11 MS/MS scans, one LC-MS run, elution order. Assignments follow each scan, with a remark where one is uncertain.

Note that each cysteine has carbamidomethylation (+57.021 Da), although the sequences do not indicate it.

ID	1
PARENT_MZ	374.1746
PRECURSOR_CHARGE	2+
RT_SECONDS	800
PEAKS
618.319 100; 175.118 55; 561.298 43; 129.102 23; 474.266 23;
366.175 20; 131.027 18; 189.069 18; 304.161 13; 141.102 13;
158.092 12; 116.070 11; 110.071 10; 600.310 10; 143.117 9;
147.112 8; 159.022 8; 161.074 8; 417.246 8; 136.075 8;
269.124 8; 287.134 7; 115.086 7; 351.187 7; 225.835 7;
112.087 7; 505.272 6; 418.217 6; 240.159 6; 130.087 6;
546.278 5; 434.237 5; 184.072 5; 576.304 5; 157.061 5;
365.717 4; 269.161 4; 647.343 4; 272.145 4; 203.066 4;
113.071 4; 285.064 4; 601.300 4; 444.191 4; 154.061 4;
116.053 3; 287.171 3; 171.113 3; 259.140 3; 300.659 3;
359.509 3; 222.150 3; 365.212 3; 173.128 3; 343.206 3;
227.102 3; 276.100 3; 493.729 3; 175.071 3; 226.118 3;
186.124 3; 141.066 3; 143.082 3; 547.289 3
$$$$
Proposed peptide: M[+15.9949]GS[-18.0106]GIER
How sure: 0.35
Could also be: another sequence or form (confidence 0.65)
Neutral mass: 746.335 Da
Ions assigned:
mz,ion
112.087,R-NH3 immonium
141.066,b2-CH4SO
158.092,y1-NH3
175.118,y1
184.072,int. GS[-18.0106]G
272.145,y5(2+)
287.134,y2-NH3
300.659,y6(2+)
304.161,y2
417.246,y3
444.191,b5
474.266,y4
600.310,y6

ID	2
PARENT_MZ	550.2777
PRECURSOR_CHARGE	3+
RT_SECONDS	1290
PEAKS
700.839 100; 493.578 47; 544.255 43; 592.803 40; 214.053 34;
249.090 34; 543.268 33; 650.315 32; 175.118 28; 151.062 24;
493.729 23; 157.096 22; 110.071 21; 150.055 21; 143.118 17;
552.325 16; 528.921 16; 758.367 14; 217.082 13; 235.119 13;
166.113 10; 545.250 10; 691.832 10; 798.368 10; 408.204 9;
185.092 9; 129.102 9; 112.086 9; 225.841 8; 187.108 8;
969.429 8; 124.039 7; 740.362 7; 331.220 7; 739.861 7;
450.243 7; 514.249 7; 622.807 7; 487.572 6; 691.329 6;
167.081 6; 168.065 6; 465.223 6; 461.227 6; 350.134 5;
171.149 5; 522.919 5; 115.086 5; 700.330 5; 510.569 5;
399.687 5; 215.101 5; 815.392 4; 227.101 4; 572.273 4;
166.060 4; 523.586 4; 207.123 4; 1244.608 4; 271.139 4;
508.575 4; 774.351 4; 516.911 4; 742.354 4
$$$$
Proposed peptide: GIPHGSQTIGNHFQR
How sure: 0.80
Could also be: another sequence or form (confidence 0.20)
Neutral mass: 1647.811 Da
Ions assigned:
mz,ion
110.071,H immonium
112.086,R-NH3 immonium
143.118,a2
175.118,y1
450.243,y3
461.227,y12(3+)
493.578,y13(3+)
622.807,y11(2+)
691.329,y12(2+)
691.832,y12(2+) iso1
739.861,y13(2+)
740.362,y13(2+) iso1
758.367,y6
1244.608,y11

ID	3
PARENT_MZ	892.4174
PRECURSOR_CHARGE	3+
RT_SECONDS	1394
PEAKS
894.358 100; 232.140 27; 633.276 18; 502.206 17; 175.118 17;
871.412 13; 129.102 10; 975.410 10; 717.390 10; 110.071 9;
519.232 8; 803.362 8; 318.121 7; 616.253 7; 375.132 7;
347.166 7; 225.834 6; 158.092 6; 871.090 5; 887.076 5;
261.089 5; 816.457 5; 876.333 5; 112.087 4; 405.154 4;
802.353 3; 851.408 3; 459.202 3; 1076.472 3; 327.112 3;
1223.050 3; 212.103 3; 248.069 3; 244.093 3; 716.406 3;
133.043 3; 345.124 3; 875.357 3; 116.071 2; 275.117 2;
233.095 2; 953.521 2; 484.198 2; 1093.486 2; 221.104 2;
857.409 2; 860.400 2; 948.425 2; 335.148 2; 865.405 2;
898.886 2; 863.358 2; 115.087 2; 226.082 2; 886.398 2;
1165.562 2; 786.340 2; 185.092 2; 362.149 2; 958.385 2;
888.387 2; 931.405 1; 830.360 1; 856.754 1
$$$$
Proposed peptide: RGATNTSNGDTKENEM[+15.9949]HVGSLLN[+0.9840]GR
How sure: 0.80
Could also be: RGATNTSN[+0.9840]GDTKENEM[+15.9949]HVGSLLNGR (confidence 0.05)
Same sequence; the site is what is uncertain.
Protein match: AT-rich interactive domain-containing protein 2 (ARID2, Q68CP9); Neutral mass: 2674.230 Da
Ions assigned under the best match:
mz,ion
110.071,H immonium
112.087,R-NH3 immonium
158.092,y1-NH3
175.118,y1
232.140,y2
347.166,y3
717.390,y7
816.457,y8
851.408,y15(2+)
871.090,parent-CH4SO(3+)
953.521,y9
1223.050,y23-NH3(2+)

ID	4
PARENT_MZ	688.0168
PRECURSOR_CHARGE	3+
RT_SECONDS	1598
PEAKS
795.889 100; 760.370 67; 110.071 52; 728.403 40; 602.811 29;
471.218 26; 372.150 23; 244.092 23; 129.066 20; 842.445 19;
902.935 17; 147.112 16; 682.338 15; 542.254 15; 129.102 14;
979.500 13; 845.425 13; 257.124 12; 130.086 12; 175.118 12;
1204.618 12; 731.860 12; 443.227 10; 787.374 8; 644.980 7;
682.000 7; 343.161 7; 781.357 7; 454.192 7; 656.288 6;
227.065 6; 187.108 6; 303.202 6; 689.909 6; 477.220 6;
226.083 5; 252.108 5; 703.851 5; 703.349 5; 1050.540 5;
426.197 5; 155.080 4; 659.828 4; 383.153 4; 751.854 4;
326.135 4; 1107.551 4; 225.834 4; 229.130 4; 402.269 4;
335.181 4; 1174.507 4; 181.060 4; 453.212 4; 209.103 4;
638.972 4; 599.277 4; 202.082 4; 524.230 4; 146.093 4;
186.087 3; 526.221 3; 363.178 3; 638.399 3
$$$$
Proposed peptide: [+43.0058]-RVEDSSSNGQAHIHVVGVK
How sure: 0.35
Could also be: another sequence or form (confidence 0.65)
Neutral mass: 2061.029 Da
Ions assigned:
mz,ion
110.071,H immonium
129.102,y1-H2O
130.086,y1-NH3
147.112,y1
303.202,y3
402.269,y4
526.221,b4-NH3
638.399,y6
656.288,b12(2+)
682.338,parent-NH3(3+)
781.357,b14(2+)
1174.507,b11

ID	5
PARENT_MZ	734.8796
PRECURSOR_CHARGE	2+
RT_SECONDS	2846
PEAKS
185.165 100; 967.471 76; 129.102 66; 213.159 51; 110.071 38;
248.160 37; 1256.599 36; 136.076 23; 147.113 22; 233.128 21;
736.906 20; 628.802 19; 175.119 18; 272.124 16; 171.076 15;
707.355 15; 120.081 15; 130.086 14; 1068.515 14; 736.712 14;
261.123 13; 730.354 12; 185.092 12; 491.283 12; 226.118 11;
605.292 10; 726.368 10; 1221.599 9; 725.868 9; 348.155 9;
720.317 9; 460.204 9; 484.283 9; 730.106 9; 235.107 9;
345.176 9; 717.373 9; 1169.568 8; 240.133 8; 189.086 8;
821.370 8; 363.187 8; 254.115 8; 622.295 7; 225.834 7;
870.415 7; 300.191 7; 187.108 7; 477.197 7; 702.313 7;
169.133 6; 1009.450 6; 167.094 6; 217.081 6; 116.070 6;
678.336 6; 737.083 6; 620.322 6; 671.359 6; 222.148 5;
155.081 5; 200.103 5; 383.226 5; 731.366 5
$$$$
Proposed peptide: IVSTTPYSEKDTK
How sure: 0.99
Mods: none; Error: -0.7 ppm; Share of listed intensity explained: 70%; Protein match: RuvB-like 2 (RUVBL2, Q9Y230); Neutral mass: 1467.745 Da; Residues whose order the peaks leave open: none
Ions assigned:
mz,ion
129.102,y1-H2O
130.086,y1-NH3
136.076,Y immonium
147.113,y1
171.076,int. ST-H2O
185.165,a2
187.108,int. VS
189.086,int. ST
213.159,b2
217.081,int. SE
233.128,int. PY-CO
248.160,y2
261.123,int. PY
300.191,b3
345.176,y3-H2O
348.155,int. PYS
363.187,y3
383.226,b4-H2O
460.204,int. SEKD
477.197,int. PYSE
491.283,y4
605.292,int. PYSEK
620.322,y5
628.802,y11(2+)
678.336,y12(2+)
707.355,y6
720.317,int. PYSEKD
725.868,parent-H2O(2+)
726.368,parent-NH3(2+)
870.415,y7
967.471,y8
1068.515,y9
1169.568,y10
1221.599,b11
1256.599,y11

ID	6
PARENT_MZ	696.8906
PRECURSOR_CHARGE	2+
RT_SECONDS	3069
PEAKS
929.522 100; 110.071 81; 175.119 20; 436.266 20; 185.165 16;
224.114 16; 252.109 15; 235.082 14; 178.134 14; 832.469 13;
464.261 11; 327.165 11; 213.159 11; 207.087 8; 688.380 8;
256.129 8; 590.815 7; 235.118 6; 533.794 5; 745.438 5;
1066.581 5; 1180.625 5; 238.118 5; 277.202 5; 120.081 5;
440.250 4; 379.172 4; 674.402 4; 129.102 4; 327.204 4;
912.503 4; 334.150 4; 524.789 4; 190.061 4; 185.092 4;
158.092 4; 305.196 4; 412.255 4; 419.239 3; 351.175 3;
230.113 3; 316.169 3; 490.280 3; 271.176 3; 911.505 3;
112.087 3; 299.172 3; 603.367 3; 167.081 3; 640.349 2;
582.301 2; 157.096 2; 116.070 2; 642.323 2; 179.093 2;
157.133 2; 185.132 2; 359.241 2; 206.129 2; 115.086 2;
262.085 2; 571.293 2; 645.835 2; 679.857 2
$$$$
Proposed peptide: IVNHPSAALMALR
How sure: 0.99
Mods: none; Error: -2.9 ppm; Share of listed intensity explained: 82%; Protein match: AT-rich interactive domain-containing protein 2 (ARID2, Q68CP9); Neutral mass: 1391.767 Da; Residues whose order the peaks leave open: A11-L12
Ions assigned:
mz,ion
110.071,H immonium
112.087,R-NH3 immonium
157.096,int. PS-CO
158.092,y1-NH3
167.081,int. PS-H2O
175.119,y1
185.092,int. PS
185.165,a2
213.159,b2
224.114,int. NH-CO
230.113,int. SAA
235.118,int. HP
238.118,int. PSA-H2O
252.109,int. NH
256.129,int. PSA
271.176,y2-NH3
316.169,int. ALM
327.165,int. PSAA
327.204,b3
351.175,int. VNH
359.241,y3
436.266,a4
440.250,int. PSAAL
464.261,b4
490.280,y4
524.789,y10-H2O(2+)
533.794,y10(2+)
571.293,int. PSAALM
582.301,y11-NH3(2+)
590.815,y11(2+)
603.367,y5
640.349,y12(2+)
674.402,y6
688.380,parent-NH3(2+)
745.438,y7
832.469,y8
911.505,y9-H2O
912.503,y9-NH3
929.522,y9
1066.581,y10
1180.625,y11

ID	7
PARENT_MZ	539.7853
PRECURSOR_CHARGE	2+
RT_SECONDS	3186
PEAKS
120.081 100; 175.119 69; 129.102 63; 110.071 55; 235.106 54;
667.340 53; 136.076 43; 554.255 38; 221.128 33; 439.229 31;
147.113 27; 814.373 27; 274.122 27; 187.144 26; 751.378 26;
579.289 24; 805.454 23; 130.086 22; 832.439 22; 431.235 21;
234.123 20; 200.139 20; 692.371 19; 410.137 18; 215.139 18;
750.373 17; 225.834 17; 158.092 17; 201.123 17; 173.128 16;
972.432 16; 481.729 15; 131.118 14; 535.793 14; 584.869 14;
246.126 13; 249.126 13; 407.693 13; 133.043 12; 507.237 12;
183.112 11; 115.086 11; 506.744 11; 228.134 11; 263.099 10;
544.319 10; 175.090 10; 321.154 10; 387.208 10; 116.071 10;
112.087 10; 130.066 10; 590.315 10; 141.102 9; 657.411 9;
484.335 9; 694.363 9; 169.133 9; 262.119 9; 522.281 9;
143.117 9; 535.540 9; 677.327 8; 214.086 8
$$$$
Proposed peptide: ICLLGPSYR
How sure: 0.95
Mods: only the fixed ones; Error: -7.5 ppm; Share of listed intensity explained: 21%; Protein match: Bromodomain-containing protein 7 (BRD7, Q9NPI1); Neutral mass: 1077.556 Da; Residues whose order the peaks leave open: I1-C2, G5-Y8
Ions assigned:
mz,ion
112.087,R-NH3 immonium
133.043,C(cam) immonium
136.076,Y immonium
158.092,y1-NH3
175.119,y1
246.126,a2
274.122,b2
321.154,y2-NH3
387.208,b3
579.289,y5
692.371,y6
805.454,y7

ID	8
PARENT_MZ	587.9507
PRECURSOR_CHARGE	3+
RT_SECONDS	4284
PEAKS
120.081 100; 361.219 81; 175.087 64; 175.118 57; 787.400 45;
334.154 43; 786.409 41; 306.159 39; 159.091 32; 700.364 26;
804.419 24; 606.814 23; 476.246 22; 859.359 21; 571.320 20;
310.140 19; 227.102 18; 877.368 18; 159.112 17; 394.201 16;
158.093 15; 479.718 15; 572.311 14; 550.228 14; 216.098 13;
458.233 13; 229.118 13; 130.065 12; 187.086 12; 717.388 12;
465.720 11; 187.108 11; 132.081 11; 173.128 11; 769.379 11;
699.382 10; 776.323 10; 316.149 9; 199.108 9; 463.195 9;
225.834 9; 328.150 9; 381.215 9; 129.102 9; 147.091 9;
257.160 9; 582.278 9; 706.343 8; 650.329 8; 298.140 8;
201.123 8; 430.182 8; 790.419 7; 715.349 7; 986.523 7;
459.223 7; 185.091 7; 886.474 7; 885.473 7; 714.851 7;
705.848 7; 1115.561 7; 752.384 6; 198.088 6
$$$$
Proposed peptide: unidentified
Neutral mass: 1760.830 Da

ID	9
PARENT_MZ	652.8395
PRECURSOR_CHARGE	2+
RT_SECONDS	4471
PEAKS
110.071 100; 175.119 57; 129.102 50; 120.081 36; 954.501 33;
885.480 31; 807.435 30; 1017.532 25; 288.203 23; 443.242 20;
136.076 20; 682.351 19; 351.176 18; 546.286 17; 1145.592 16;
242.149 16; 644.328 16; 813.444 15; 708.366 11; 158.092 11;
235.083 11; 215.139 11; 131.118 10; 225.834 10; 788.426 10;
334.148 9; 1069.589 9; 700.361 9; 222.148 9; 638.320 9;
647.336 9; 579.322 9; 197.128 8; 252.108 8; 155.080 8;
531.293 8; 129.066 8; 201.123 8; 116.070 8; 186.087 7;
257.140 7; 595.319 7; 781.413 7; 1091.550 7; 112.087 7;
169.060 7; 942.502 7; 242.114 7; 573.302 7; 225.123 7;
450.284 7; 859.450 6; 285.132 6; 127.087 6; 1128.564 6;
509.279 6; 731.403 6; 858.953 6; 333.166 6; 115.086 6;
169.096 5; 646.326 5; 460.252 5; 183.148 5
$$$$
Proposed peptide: VNHFVEEFKR
How sure: 0.99
Mods: none; Error: -2.2 ppm; Share of listed intensity explained: 44%; Protein match: Heat shock 70 kDa protein 1A (HSPA1A, P0DMV8); Neutral mass: 1303.664 Da; Residues whose order the peaks leave open: V1-N2, F8-K9
Ions assigned:
mz,ion
110.071,H immonium
112.087,R-NH3 immonium
120.081,F immonium
158.092,y1-NH3
175.119,y1
252.108,int. NH
257.140,int. HF-CO
285.132,int. HF
333.166,b3-H2O
334.148,b3-NH3
351.176,b3
450.284,y3
546.286,y8(2+)
579.322,y4
644.328,parent-NH3(2+)
708.366,y5
807.435,y6
954.501,y7
1091.550,y8

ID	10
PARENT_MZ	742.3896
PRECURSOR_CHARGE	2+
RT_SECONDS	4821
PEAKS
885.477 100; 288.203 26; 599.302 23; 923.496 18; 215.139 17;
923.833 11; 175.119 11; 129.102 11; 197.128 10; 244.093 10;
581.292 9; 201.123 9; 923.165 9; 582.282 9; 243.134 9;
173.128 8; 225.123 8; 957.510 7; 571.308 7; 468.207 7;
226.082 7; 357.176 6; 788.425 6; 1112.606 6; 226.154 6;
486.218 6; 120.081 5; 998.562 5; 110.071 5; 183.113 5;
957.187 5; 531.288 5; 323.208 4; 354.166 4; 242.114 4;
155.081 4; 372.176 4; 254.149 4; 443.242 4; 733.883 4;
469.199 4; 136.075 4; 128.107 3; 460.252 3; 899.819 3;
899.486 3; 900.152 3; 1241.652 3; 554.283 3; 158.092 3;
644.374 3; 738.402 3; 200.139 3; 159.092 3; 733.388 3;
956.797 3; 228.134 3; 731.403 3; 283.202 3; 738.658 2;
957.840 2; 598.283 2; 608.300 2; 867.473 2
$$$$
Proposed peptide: ELENLPGSLAGDLR
How sure: 0.99
Mods: none; Error: -2.1 ppm; Share of listed intensity explained: 71%; Protein match: SWI/SNF-related matrix-associated actin-dependent regulator of chromatin subfamily A member 4 (SMARCA4, P51532); Neutral mass: 1482.765 Da; Residues whose order the peaks leave open: E1-L2, G11-D12
Ions assigned:
mz,ion
155.081,int. PG
158.092,y1-NH3
173.128,int. SL-CO
175.119,y1
183.113,int. SL-H2O
200.139,int. NL-CO
201.123,int. SL
215.139,a2
225.123,b2-H2O
226.082,int. EN-H2O
228.134,int. NL
242.114,int. PGS
243.134,b2
244.093,int. EN
288.203,y2
354.166,b3-H2O
357.176,int. LEN
372.176,b3
443.242,y9(2+)
460.252,y4
468.207,b4-H2O
486.218,b4
531.288,y5
571.308,a5
581.292,b5-H2O
582.282,b5-NH3
599.302,b5
644.374,y6
731.403,y7
733.388,parent-H2O(2+)
733.883,parent-NH3(2+)
788.425,y8
867.473,y9-H2O
885.477,y9
998.562,y10
1112.606,y11
1241.652,y12

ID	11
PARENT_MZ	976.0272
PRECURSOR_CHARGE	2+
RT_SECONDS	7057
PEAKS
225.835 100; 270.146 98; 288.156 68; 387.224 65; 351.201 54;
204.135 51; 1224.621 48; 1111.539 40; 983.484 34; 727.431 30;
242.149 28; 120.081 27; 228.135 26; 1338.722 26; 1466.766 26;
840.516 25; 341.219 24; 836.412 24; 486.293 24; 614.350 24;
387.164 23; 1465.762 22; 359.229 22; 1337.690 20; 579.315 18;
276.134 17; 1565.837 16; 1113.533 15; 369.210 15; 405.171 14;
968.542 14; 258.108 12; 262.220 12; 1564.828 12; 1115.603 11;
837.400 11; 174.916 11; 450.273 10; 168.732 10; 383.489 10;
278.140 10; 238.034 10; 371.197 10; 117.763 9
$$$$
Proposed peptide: SSLVVQLLQFQEEVFGK
How sure: 0.99
Mods: none; Error: -3.3 ppm; Share of listed intensity explained: 75%; Protein match: SWI/SNF complex subunit SMARCC2 (SMARCC2, Q8TAQ2); Neutral mass: 1950.040 Da; Residues whose order the peaks leave open: S1-L3, Q11-E12, G16-K17
Ions assigned:
mz,ion
120.081,F immonium
204.135,y2
228.135,int. VQ
242.149,int. QL
258.108,int. QE
270.146,b3-H2O
276.134,int. QF
288.156,b3
341.219,int. VQL
351.201,y3
359.229,a4
369.210,b4-H2O
387.224,b4
450.273,y4
486.293,b5
579.315,y5
614.350,b6
727.431,b7
836.412,y7
840.516,b8
983.484,y8
1111.539,y9
1224.621,y10
1337.690,y11
1465.762,y12
1466.766,y12 iso1
1564.828,y13
1565.837,y13 iso1

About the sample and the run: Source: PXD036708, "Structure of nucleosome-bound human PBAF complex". The biological material was derived from Homo sapiens. Sample details: strain: Expi293F; material: purified recombinant PBAF complex bound to acetylated nucleosome; treatment: DSS cross-linking with ADP-BeF3. Proteolysis: trypsin. Fragmentation was carried out by HCD, with Q Exactive as the instrument.